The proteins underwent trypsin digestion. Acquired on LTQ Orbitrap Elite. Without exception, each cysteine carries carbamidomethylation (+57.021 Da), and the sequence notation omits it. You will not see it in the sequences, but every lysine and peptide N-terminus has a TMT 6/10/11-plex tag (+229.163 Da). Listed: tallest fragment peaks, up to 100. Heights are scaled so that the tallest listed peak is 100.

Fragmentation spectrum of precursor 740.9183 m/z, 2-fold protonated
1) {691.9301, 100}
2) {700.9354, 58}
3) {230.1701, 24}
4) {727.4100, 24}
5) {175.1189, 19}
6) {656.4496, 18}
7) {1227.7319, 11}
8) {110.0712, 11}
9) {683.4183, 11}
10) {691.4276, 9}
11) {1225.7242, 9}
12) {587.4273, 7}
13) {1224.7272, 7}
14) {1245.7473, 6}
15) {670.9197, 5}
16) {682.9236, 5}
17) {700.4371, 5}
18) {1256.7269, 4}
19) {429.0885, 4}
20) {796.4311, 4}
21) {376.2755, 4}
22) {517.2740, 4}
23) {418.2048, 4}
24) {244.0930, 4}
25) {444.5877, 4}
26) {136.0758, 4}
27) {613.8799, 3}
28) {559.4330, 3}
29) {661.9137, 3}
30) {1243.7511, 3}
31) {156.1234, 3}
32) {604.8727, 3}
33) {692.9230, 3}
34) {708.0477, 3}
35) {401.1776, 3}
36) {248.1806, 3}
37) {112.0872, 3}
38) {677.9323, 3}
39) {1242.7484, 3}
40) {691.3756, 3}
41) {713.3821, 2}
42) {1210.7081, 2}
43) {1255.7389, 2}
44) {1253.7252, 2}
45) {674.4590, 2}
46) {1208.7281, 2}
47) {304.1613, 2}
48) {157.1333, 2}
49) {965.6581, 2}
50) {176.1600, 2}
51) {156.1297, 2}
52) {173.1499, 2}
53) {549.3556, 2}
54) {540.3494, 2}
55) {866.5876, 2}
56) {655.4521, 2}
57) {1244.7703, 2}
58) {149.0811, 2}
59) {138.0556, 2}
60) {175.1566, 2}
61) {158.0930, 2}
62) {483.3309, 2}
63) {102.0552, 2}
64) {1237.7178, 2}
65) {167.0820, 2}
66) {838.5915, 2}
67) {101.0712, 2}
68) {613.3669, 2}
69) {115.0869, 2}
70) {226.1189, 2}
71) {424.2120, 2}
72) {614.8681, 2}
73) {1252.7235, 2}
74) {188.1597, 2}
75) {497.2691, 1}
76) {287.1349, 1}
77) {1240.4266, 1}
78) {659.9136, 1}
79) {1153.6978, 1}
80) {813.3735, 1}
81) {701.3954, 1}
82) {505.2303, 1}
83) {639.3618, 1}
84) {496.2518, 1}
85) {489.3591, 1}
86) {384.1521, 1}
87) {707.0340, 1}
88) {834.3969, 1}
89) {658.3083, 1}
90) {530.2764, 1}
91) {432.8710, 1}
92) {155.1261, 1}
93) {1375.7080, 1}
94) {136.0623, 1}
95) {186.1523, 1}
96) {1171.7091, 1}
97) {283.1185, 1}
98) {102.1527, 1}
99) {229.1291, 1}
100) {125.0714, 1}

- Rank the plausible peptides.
  KS(+79.97)PIVNER
Confidence: high, 99%

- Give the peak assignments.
  102.0552 = imm. E; 112.0872 = imm. R-17; 158.0930 = y1-17; 175.1189 = y1; 230.1701 = whole tag; 244.0930 = int. NE; 287.1349 = y2-17; 304.1613 = y2; 401.1776 = y3-17; 418.2048 = y3; 483.3309 = b5-98^2+; 517.2740 = y4; 540.3494 = b6-98^2+; 559.4330 = a1; 587.4273 = b1; 604.8727 = b7-98^2+; 656.4496 = b2-98; 691.9301 = precursor-98^2+; 727.4100 = y6; 796.4311 = y7-98; 866.5876 = b4-98; 965.6581 = b5-98

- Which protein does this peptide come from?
  Serine/threonine-protein kinase PRP4 homolog (Prp4k, Q5RKH1), residues 277 to 284 (shared; other genes: 1).

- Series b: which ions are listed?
  b1.

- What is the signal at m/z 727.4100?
  m/z 727.4100 is identified as y6, representing the last 6 residues (PIVNER), charge 1+.